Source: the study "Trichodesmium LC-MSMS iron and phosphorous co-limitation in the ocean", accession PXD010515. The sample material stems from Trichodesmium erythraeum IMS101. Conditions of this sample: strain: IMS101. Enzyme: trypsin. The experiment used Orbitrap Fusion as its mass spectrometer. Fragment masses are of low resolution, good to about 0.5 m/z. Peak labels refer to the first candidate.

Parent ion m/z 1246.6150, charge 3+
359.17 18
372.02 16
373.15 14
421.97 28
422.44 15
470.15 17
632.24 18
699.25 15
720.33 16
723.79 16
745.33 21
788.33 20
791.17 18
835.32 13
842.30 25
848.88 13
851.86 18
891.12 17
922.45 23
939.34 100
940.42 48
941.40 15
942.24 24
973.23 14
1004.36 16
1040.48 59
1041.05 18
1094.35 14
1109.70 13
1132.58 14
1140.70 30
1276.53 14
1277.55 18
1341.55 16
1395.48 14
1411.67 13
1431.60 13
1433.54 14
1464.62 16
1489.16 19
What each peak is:
ion	m/z
y6	745.33
y7 +P	842.30
y8 +P	939.34
y8^2	470.15
y9 +T	1040.48
y13	1464.62
b4	359.17
b12	1276.53
b13^2 +Y	720.33
b16^2 +VAS	848.88
b21^2	1094.35
y8-NH3	922.45
a13	1411.67
y8 isotope	940.42
Ranked matches: {"ITGSLPNDLHDIYVASNTSSTSPIDVTPPPMDINR": "fairly confident, 90%"}
PTMs: none
Theoretical neutral mass: 3736.8254 Da
Explained intensity: 47%
Backbone bonds with an ion: 10 of 34
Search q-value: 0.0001
Taxon: Trichodesmium erythraeum